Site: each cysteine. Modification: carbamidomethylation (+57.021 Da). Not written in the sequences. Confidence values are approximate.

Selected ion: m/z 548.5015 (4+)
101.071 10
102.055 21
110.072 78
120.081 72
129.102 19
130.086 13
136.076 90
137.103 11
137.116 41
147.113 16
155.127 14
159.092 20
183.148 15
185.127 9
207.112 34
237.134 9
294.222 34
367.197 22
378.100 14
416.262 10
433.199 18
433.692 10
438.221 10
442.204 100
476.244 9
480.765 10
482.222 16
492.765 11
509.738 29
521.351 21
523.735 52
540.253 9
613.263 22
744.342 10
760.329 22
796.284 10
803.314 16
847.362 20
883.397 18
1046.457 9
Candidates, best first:
1. RSGHTQTDYINASFMDGYK, probability 0.99
Theoretical neutral mass: 2189.9800 Da; Intensity explained: 63%; Cleavages seen: 9 of 18; Order not shown by the fragments: R1-H4, T5-D8, I10-A12, G17-Y18
Peak identities: 147.113 is y1; 367.197 is y3; 482.222 is y4; 613.263 is y5; 760.329 is y6; 847.362 is y7; 438.221 is b4; 883.397 is b8; 442.204 is b8(2+); 1046.457 is b9; 523.735 is b9(2+); 129.102 is y1-18; 130.086 is y1-17; 433.199 is b8-18(2+); 433.692 is b8-17(2+); 101.071 is immonium Q; 110.072 is immonium H; 120.081 is immonium F; 136.076 is immonium Y

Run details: The sample comes from Homo sapiens. Experimental condition: material: cultured cells; method: SILAC triplex (light, medium, heavy), Q Exactive HCD DDA; mixed cell types: embryonic stem cells, embryonic stem cell-derived MSC, bone marrow-derived MSC; extract: chromatin-bound protein fraction; fraction: 7. The digesting enzyme was trypsin. Peptide fragmentation: HCD.